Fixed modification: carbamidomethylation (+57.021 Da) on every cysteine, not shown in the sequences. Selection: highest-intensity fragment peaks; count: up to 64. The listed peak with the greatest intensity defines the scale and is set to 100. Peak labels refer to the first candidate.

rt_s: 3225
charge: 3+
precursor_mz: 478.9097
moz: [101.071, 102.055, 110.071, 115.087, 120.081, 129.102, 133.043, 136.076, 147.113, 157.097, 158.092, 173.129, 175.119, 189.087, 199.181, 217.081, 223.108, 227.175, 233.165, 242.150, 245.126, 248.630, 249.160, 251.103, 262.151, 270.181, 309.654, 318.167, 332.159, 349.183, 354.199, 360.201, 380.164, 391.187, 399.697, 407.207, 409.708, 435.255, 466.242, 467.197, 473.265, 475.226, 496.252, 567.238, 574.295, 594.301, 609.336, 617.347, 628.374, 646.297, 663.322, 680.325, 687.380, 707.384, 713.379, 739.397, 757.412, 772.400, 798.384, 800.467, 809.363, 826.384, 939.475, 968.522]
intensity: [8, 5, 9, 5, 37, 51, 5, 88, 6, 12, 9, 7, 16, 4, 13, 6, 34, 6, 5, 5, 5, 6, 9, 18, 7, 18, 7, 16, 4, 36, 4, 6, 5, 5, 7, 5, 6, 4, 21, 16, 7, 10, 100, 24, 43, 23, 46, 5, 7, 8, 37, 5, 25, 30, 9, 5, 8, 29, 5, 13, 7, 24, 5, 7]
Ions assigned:
110.071,immonium H
120.081,immonium F
136.076,immonium Y
158.092,a2
175.119,y1
245.126,y2-NH3
248.630,y4++
262.151,y2
349.183,y3
380.164,b4
467.197,b5
496.252,y4
609.336,y5
646.297,b7-NH3
663.322,b7
772.400,y6
809.363,b8-NH3
826.384,b8
939.475,b9
968.522,y8
What it could be:
1. NAGHSPVYLFSSR (confident)
PTMs: none | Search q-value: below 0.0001 | Neutral mass: 1433.707 Da | Order not shown by the fragments: N1-H4, P6-V7

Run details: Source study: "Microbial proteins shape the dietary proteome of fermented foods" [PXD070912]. Sample details: material: tempeh; extract: SDS lysate, S-Trap tryptic peptides. Digestion enzyme: trypsin. The fragmentation method was HCD, and the measurements were made on Orbitrap Exploris 480.